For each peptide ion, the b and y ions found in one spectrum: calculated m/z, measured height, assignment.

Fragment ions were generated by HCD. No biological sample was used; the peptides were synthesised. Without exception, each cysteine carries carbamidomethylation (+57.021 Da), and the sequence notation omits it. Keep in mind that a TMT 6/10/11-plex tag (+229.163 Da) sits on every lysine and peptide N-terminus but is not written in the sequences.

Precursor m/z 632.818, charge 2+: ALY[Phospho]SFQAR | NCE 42
mz = 175.1190 | relInt = 10000 | annotation = y1
mz = 246.1561 | relInt = 3101 | annotation = y2
mz = 301.2073 | relInt = 6602 | annotation = b1
mz = 374.2146 | relInt = 1300 | annotation = y3
mz = 414.2914 | relInt = 4399 | annotation = b2
mz = 521.2831 | relInt = 700 | annotation = y4
mz = 608.3151 | relInt = 800 | annotation = y5
mz = 657.3210 | relInt = 2000 | annotation = b3
mz = 744.3531 | relInt = 2600 | annotation = b4
mz = 851.3447 | relInt = 400 | annotation = y6
mz = 891.4215 | relInt = 800 | annotation = b5
mz = 964.4288 | relInt = 500 | annotation = y7
mz = 1019.4800 | relInt = 400 | annotation = b6

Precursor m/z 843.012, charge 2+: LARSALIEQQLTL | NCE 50
mz = 132.1019 | relInt = 2576 | annotation = y1
mz = 233.1496 | relInt = 3333 | annotation = y2
mz = 343.2543 | relInt = 10000 | annotation = b1
mz = 414.2914 | relInt = 8335 | annotation = b2
mz = 421.2765 | relInt = 6060 | annotation = b6++
mz = 477.8185 | relInt = 3030 | annotation = b7++
mz = 542.3398 | relInt = 3940 | annotation = b8++
mz = 570.3925 | relInt = 1818 | annotation = b3
mz = 606.3691 | relInt = 1061 | annotation = b9++
mz = 657.4245 | relInt = 1515 | annotation = b4
mz = 670.3984 | relInt = 303 | annotation = b10++
mz = 728.4617 | relInt = 2424 | annotation = b5
mz = 841.5457 | relInt = 3181 | annotation = b6
mz = 954.6298 | relInt = 1061 | annotation = b7
mz = 1083.6724 | relInt = 2424 | annotation = b8
mz = 1211.7310 | relInt = 454 | annotation = b9

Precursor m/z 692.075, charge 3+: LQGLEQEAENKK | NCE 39
mz = 343.2543 | relInt = 10000 | annotation = b1
mz = 367.2704 | relInt = 1000 | annotation = y2++
mz = 376.2757 | relInt = 6299 | annotation = y1
mz = 424.2919 | relInt = 4099 | annotation = y3++
mz = 471.3128 | relInt = 6201 | annotation = b2
mz = 488.8132 | relInt = 1400 | annotation = y4++
mz = 524.3318 | relInt = 4199 | annotation = y5++
mz = 528.3343 | relInt = 4800 | annotation = b3
mz = 588.8531 | relInt = 1300 | annotation = y6++
mz = 641.4184 | relInt = 3799 | annotation = b4
mz = 652.8824 | relInt = 1700 | annotation = y7++
mz = 717.4036 | relInt = 1200 | annotation = y8++
mz = 733.5336 | relInt = 1000 | annotation = y2
mz = 770.4610 | relInt = 3799 | annotation = b5
mz = 773.9457 | relInt = 500 | annotation = y9++
mz = 802.4564 | relInt = 2100 | annotation = y10++
mz = 847.5765 | relInt = 1200 | annotation = y3
mz = 849.9750 | relInt = 700 | annotation = b11++
mz = 866.4857 | relInt = 900 | annotation = y11++
mz = 898.5195 | relInt = 1500 | annotation = b6
mz = 976.6191 | relInt = 900 | annotation = y4
mz = 1027.5621 | relInt = 1600 | annotation = b7
mz = 1047.6562 | relInt = 1300 | annotation = y5
mz = 1098.5992 | relInt = 600 | annotation = b8
mz = 1176.6989 | relInt = 600 | annotation = y6
mz = 1227.6418 | relInt = 600 | annotation = b9
mz = 1304.7574 | relInt = 400 | annotation = y7

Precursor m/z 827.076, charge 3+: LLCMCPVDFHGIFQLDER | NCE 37
mz = 175.1190 | relInt = 2200 | annotation = y1
mz = 304.1616 | relInt = 10000 | annotation = y2
mz = 343.2543 | relInt = 2500 | annotation = b1
mz = 419.1885 | relInt = 500 | annotation = y3
mz = 456.3383 | relInt = 2300 | annotation = b2
mz = 532.2725 | relInt = 400 | annotation = y4
mz = 557.7856 | relInt = 1700 | annotation = y9++
mz = 616.3690 | relInt = 5400 | annotation = b3
mz = 631.3198 | relInt = 300 | annotation = y10++
mz = 660.3311 | relInt = 800 | annotation = y5
mz = 738.3675 | relInt = 400 | annotation = y12++
mz = 747.4095 | relInt = 3999 | annotation = b4
mz = 751.8615 | relInt = 1100 | annotation = b10++
mz = 780.3721 | relInt = 1801 | annotation = b11++
mz = 807.3995 | relInt = 2800 | annotation = y6
mz = 836.9142 | relInt = 600 | annotation = b12++
mz = 907.4401 | relInt = 5498 | annotation = b5
mz = 920.4836 | relInt = 1300 | annotation = y7
mz = 977.5051 | relInt = 6602 | annotation = y8
mz = 1103.5613 | relInt = 600 | annotation = b7
mz = 1114.5640 | relInt = 1700 | annotation = y9
mz = 1218.5883 | relInt = 3401 | annotation = b8
mz = 1261.6324 | relInt = 900 | annotation = y10
mz = 1365.6566 | relInt = 1000 | annotation = b9
mz = 1376.6593 | relInt = 700 | annotation = y11

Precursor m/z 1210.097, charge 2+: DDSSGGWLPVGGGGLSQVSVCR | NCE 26
mz = 175.1190 | relInt = 700 | annotation = y1
mz = 335.1496 | relInt = 900 | annotation = y2
mz = 345.1971 | relInt = 2400 | annotation = b1
mz = 434.2180 | relInt = 300 | annotation = y3
mz = 460.2241 | relInt = 5298 | annotation = b2
mz = 521.2501 | relInt = 1600 | annotation = y4
mz = 547.2561 | relInt = 600 | annotation = b3
mz = 620.3185 | relInt = 600 | annotation = y5
mz = 634.2881 | relInt = 900 | annotation = b4
mz = 691.3096 | relInt = 600 | annotation = b5
mz = 835.4091 | relInt = 700 | annotation = y7
mz = 934.4104 | relInt = 3701 | annotation = b7
mz = 1005.5146 | relInt = 400 | annotation = y9
mz = 1047.4945 | relInt = 10000 | annotation = b8
mz = 1062.5360 | relInt = 700 | annotation = y10
mz = 1119.5575 | relInt = 600 | annotation = y11
mz = 1176.5790 | relInt = 2400 | annotation = y12
mz = 1243.6156 | relInt = 1801 | annotation = b10
mz = 1300.6371 | relInt = 400 | annotation = b11
mz = 1372.7002 | relInt = 6401 | annotation = y14
mz = 1485.7842 | relInt = 900 | annotation = y15
mz = 1785.9065 | relInt = 400 | annotation = y18

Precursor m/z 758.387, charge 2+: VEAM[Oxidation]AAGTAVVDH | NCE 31
mz = 156.0768 | relInt = 10000 | annotation = y1
mz = 271.1037 | relInt = 8394 | annotation = y2
mz = 329.2386 | relInt = 1111 | annotation = b1
mz = 370.1721 | relInt = 4075 | annotation = y3
mz = 458.2812 | relInt = 1235 | annotation = b2
mz = 469.2405 | relInt = 1235 | annotation = y4
mz = 529.3184 | relInt = 988 | annotation = b3
mz = 540.2776 | relInt = 741 | annotation = y5
mz = 641.3253 | relInt = 247 | annotation = y6
mz = 676.3537 | relInt = 988 | annotation = b4
mz = 698.3468 | relInt = 494 | annotation = y7
mz = 747.3909 | relInt = 1357 | annotation = b5
mz = 769.3839 | relInt = 247 | annotation = y8
mz = 818.4280 | relInt = 1482 | annotation = b6
mz = 840.4210 | relInt = 247 | annotation = y9
mz = 875.4494 | relInt = 617 | annotation = b7
mz = 976.4971 | relInt = 1111 | annotation = b8
mz = 1047.5342 | relInt = 2098 | annotation = b9
mz = 1058.4935 | relInt = 123 | annotation = y11
mz = 1146.6027 | relInt = 2222 | annotation = b10
mz = 1187.5361 | relInt = 123 | annotation = y12
mz = 1245.6710 | relInt = 1111 | annotation = b11
mz = 1360.6980 | relInt = 1729 | annotation = b12

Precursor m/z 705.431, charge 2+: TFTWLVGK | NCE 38
mz = 331.2179 | relInt = 5298 | annotation = b1
mz = 376.2757 | relInt = 2900 | annotation = y1
mz = 433.2972 | relInt = 10000 | annotation = y2
mz = 478.2863 | relInt = 3999 | annotation = b2
mz = 532.3656 | relInt = 7300 | annotation = y3
mz = 579.3340 | relInt = 6099 | annotation = b3
mz = 645.4497 | relInt = 5200 | annotation = y4
mz = 765.4133 | relInt = 4600 | annotation = b4
mz = 831.5290 | relInt = 2900 | annotation = y5
mz = 878.4974 | relInt = 4800 | annotation = b5
mz = 932.5767 | relInt = 2100 | annotation = y6
mz = 977.5658 | relInt = 2200 | annotation = b6
mz = 1034.5873 | relInt = 600 | annotation = b7
mz = 1079.6451 | relInt = 1400 | annotation = y7

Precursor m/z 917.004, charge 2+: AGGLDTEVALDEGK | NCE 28
mz = 301.2073 | relInt = 2400 | annotation = b1
mz = 358.2288 | relInt = 800 | annotation = b2
mz = 376.2757 | relInt = 1200 | annotation = y1
mz = 415.2502 | relInt = 900 | annotation = b3
mz = 433.2972 | relInt = 5000 | annotation = y2
mz = 528.3343 | relInt = 1500 | annotation = b4
mz = 562.3398 | relInt = 8901 | annotation = y3
mz = 643.3613 | relInt = 10000 | annotation = b5
mz = 677.3668 | relInt = 2400 | annotation = y4
mz = 744.4089 | relInt = 1000 | annotation = b6
mz = 790.4508 | relInt = 1500 | annotation = y5
mz = 861.4879 | relInt = 3301 | annotation = y6
mz = 873.4515 | relInt = 3101 | annotation = b7
mz = 960.5563 | relInt = 2100 | annotation = y7
mz = 972.5200 | relInt = 3201 | annotation = b8
mz = 1043.5570 | relInt = 2000 | annotation = b9
mz = 1089.5989 | relInt = 1000 | annotation = y8
mz = 1156.6411 | relInt = 1801 | annotation = b10
mz = 1190.6466 | relInt = 5801 | annotation = y9
mz = 1271.6681 | relInt = 6001 | annotation = b11
mz = 1305.6736 | relInt = 1200 | annotation = y10
mz = 1400.7107 | relInt = 2000 | annotation = b12
mz = 1418.7576 | relInt = 400 | annotation = y11
mz = 1457.7322 | relInt = 500 | annotation = b13
mz = 1475.7791 | relInt = 700 | annotation = y12
mz = 1532.8005 | relInt = 1100 | annotation = y13

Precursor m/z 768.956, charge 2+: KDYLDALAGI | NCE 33
mz = 132.1019 | relInt = 300 | annotation = y1
mz = 189.1234 | relInt = 600 | annotation = y2
mz = 260.1605 | relInt = 400 | annotation = y3
mz = 373.2445 | relInt = 100 | annotation = y4
mz = 547.3184 | relInt = 9502 | annotation = b5++
mz = 582.8369 | relInt = 9600 | annotation = b6++
mz = 587.4281 | relInt = 100 | annotation = b1
mz = 639.3789 | relInt = 10000 | annotation = b7++
mz = 674.8975 | relInt = 7300 | annotation = b8++
mz = 702.4550 | relInt = 300 | annotation = b2
mz = 703.4082 | relInt = 2800 | annotation = b9++
mz = 978.6024 | relInt = 100 | annotation = b4
mz = 1093.6294 | relInt = 400 | annotation = b5
mz = 1164.6665 | relInt = 400 | annotation = b6
mz = 1277.7506 | relInt = 300 | annotation = b7

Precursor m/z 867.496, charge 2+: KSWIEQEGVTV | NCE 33
mz = 118.0863 | relInt = 100 | annotation = y1
mz = 219.1339 | relInt = 2000 | annotation = y2
mz = 551.8367 | relInt = 2400 | annotation = b5++
mz = 587.4281 | relInt = 700 | annotation = b1
mz = 615.8660 | relInt = 2800 | annotation = b6++
mz = 674.4601 | relInt = 300 | annotation = b2
mz = 680.3873 | relInt = 3701 | annotation = b7++
mz = 708.8980 | relInt = 10000 | annotation = b8++
mz = 758.4322 | relInt = 3201 | annotation = b9++
mz = 808.9561 | relInt = 900 | annotation = b10++
mz = 860.5394 | relInt = 500 | annotation = b3
mz = 973.6235 | relInt = 600 | annotation = b4
mz = 1102.6661 | relInt = 600 | annotation = b5
mz = 1230.7247 | relInt = 300 | annotation = b6
mz = 1359.7672 | relInt = 300 | annotation = b7
mz = 1416.7887 | relInt = 300 | annotation = b8

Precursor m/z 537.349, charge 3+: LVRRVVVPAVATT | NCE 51
mz = 120.0655 | relInt = 10000 | annotation = y1
mz = 221.1132 | relInt = 3899 | annotation = y2
mz = 299.7155 | relInt = 500 | annotation = b3++
mz = 343.2543 | relInt = 2700 | annotation = b1
mz = 377.7661 | relInt = 4500 | annotation = b4++
mz = 427.3003 | relInt = 3000 | annotation = b5++
mz = 442.3227 | relInt = 2300 | annotation = b2
mz = 476.8345 | relInt = 7202 | annotation = b6++
mz = 506.8111 | relInt = 300 | annotation = y10++
mz = 526.3687 | relInt = 3899 | annotation = b7++
mz = 574.8951 | relInt = 9302 | annotation = b8++
mz = 598.4238 | relInt = 1300 | annotation = b3
mz = 610.4136 | relInt = 6001 | annotation = b9++
mz = 659.9479 | relInt = 700 | annotation = b10++
mz = 695.4664 | relInt = 500 | annotation = b11++
mz = 754.5249 | relInt = 200 | annotation = b4
mz = 853.5933 | relInt = 400 | annotation = b5
mz = 952.6617 | relInt = 400 | annotation = b6
mz = 1148.7830 | relInt = 300 | annotation = b8
mz = 1219.8201 | relInt = 300 | annotation = b9

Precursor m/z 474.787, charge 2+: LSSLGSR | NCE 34
mz = 175.1190 | relInt = 10000 | annotation = y1
mz = 262.1510 | relInt = 300 | annotation = y2
mz = 319.1725 | relInt = 700 | annotation = y3
mz = 343.2543 | relInt = 4399 | annotation = b1
mz = 430.2863 | relInt = 2500 | annotation = b2
mz = 432.2565 | relInt = 900 | annotation = y4
mz = 517.3184 | relInt = 6499 | annotation = b3
mz = 519.2885 | relInt = 1200 | annotation = y5
mz = 606.3206 | relInt = 6299 | annotation = y6
mz = 630.4024 | relInt = 5601 | annotation = b4
mz = 687.4238 | relInt = 7100 | annotation = b5
mz = 774.4559 | relInt = 4299 | annotation = b6

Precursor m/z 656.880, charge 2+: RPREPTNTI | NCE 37
mz = 132.1019 | relInt = 600 | annotation = y1
mz = 233.1496 | relInt = 2100 | annotation = y2
mz = 347.1925 | relInt = 400 | annotation = y3
mz = 384.7375 | relInt = 2400 | annotation = b4++
mz = 386.2713 | relInt = 8701 | annotation = b1
mz = 433.2639 | relInt = 400 | annotation = b5++
mz = 483.7878 | relInt = 1700 | annotation = b6++
mz = 540.8092 | relInt = 3799 | annotation = b7++
mz = 545.2930 | relInt = 3000 | annotation = y5
mz = 591.3331 | relInt = 4199 | annotation = b8++
mz = 639.4252 | relInt = 1400 | annotation = b3
mz = 674.3356 | relInt = 600 | annotation = y6
mz = 768.4678 | relInt = 1000 | annotation = b4
mz = 927.4894 | relInt = 10000 | annotation = y8

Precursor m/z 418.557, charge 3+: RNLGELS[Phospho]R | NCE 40
mz = 175.1190 | relInt = 7500 | annotation = y1
mz = 193.6393 | relInt = 5000 | annotation = b1++
mz = 250.6608 | relInt = 3601 | annotation = b2++
mz = 307.2028 | relInt = 500 | annotation = b3++
mz = 335.7135 | relInt = 2200 | annotation = b4++
mz = 400.2348 | relInt = 10000 | annotation = b5++
mz = 456.7769 | relInt = 1100 | annotation = b6++
mz = 799.4623 | relInt = 1000 | annotation = b5